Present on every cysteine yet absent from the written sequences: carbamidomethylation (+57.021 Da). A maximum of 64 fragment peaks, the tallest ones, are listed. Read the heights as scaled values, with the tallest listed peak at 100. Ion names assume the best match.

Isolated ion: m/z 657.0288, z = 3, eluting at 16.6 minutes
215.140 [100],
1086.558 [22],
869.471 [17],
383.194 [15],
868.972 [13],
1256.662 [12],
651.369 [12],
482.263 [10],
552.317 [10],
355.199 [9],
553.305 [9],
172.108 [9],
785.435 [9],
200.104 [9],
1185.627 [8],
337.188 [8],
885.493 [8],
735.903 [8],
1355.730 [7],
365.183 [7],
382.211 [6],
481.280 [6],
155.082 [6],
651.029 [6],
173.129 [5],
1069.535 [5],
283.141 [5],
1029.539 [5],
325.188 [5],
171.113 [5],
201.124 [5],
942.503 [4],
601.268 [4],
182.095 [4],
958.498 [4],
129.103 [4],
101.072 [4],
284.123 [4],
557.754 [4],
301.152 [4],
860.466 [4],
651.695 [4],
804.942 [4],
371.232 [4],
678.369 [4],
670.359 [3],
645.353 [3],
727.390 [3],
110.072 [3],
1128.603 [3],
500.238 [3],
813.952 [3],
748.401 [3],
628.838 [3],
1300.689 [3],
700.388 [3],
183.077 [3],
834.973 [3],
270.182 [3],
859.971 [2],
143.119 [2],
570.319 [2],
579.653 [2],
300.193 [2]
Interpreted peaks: 215.140 y2, 1300.689 y14, 700.388 y15(2+), 735.903 y16(2+), 785.435 y17(2+), 834.973 y18(2+), 885.493 y19(2+), 200.104 b2, 301.152 b3, 813.952 b18(2+), 325.188 y3-H2O, 727.390 y16-NH3(2+), 182.095 b2-H2O, 183.077 b2-NH3, 283.141 b3-H2O, 284.123 b3-NH3, 382.211 b4-H2O, 383.194 b4-NH3, 481.280 b5-H2O, 482.263 b5-NH3, 552.317 b6-H2O, 553.305 b6-NH3, 748.401 b17-H2O(2+), 804.942 b18-H2O(2+), 868.972 b19-H2O(2+), 869.471 b19-NH3(2+), 101.072 a1, 172.108 a2, 651.029 precursor-H2O(3+), 143.119 VA-CO internal, 171.113 VA internal, 173.129 TV-CO internal, 201.124 TV internal, 270.182 VVA internal, 300.193 TVV internal, 371.232 ATVV internal, 651.369 precursor-H2O(3+)+i
Leading candidate: QATVVAVGSGSKGKGGEIQPV
Assignment confidence: 90%
Lower-ranked matches: -
PTMs: none | Formula: C84H145N25O29 | Theoretical neutral mass: 1968.0640 Da | Intensity explained: 69% | Bonds covered: 8 of 20 | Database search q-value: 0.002 | Taxon: Homo sapiens | Neutral mass: 1968.065 Da | Specificity: one end was not made by the enzyme | Residues the ladder does not order: Q1-A2, G8-I18, P20-V21

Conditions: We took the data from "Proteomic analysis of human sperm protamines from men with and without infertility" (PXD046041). The biological source of the sample is Homo sapiens. Protein cleavage by chymotrypsin. MS/MS acquired on Orbitrap Fusion Lumos.